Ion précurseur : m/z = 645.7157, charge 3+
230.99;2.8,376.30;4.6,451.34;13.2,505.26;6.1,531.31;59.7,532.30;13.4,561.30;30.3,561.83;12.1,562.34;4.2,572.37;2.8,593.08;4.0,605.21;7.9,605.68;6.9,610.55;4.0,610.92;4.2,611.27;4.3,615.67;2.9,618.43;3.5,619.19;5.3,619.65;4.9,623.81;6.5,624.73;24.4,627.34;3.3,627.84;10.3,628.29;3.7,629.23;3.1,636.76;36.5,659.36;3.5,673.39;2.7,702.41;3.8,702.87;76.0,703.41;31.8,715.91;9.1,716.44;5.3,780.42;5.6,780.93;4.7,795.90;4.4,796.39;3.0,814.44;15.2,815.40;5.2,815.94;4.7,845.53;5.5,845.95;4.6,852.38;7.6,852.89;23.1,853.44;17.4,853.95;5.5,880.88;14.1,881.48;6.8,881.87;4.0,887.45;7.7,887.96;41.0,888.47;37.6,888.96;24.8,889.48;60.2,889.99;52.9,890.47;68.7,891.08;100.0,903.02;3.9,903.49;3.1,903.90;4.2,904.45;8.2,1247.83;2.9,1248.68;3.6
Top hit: [TMTpro]-AEIAK[TMTpro]PADWVAR
Reliability: high, 99%
Lower-ranked matches: none close
Formula: C76[13C]14H145N19[15N]4O23
Theoretical neutral mass: 1934.1235 Da
Bond coverage: 9 of 11
Measured neutral mass: 1934.125 Da
Ions assigned:
230.99;2.8 ?,376.30;4.6 b1,451.34;13.2 ?,505.26;6.1 b2,531.31;59.7 y4,532.30;13.4 y4 isotope,561.30;30.3 b5^2+,561.83;12.1 ?,562.34;4.2 ?,572.37;2.8 ?,593.08;4.0 ?,605.21;7.9 ?,605.68;6.9 ?,610.55;4.0 ?,610.92;4.2 ?,611.27;4.3 ?,615.67;2.9 ?,618.43;3.5 b3,619.19;5.3 ?,619.65;4.9 ?,623.81;6.5 y8^2+,624.73;24.4 ?,627.34;3.3 ?,627.84;10.3 ?,628.29;3.7 y5-H2O,629.23;3.1 ?,636.76;36.5 ?,659.36;3.5 y9^2+,673.39;2.7 ?,702.41;3.8 ?,702.87;76.0 b8^2+,703.41;31.8 ?,715.91;9.1 y10^2+,716.44;5.3 ?,780.42;5.6 y11^2+,780.93;4.7 ?,795.90;4.4 b9^2+,796.39;3.0 ?,814.44;15.2 y7,815.40;5.2 y7 isotope,815.94;4.7 ?,845.53;5.5 b10^2+,845.95;4.6 ?,852.38;7.6 ?,852.89;23.1 ?,853.44;17.4 ?,853.95;5.5 ?,880.88;14.1 b11^2+,881.48;6.8 ?,881.87;4.0 ?,887.45;7.7 ?,887.96;41.0 ?,888.47;37.6 ?,888.96;24.8 ?,889.48;60.2 ?,889.99;52.9 ?,890.47;68.7 ?,891.08;100.0 ?,903.02;3.9 ?,903.49;3.1 ?,903.90;4.2 ?,904.45;8.2 ?,1247.83;2.9 ?,1248.68;3.6 ?

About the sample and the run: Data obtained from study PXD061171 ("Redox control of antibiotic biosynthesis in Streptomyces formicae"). In terms of species, the sample is from Streptomyces formicae. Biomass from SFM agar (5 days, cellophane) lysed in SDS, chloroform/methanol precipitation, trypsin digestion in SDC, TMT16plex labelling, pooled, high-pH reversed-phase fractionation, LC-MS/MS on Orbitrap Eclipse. Recorded for this sample: material: whole-cell biomass; medium: SFM agar; time: 5 days growth. The peptides come from proteins digested with trypsin. Which instrument and fragmentation? Orbitrap Eclipse and CID. The fragment scans are low resolution (about ±0.5 m/z).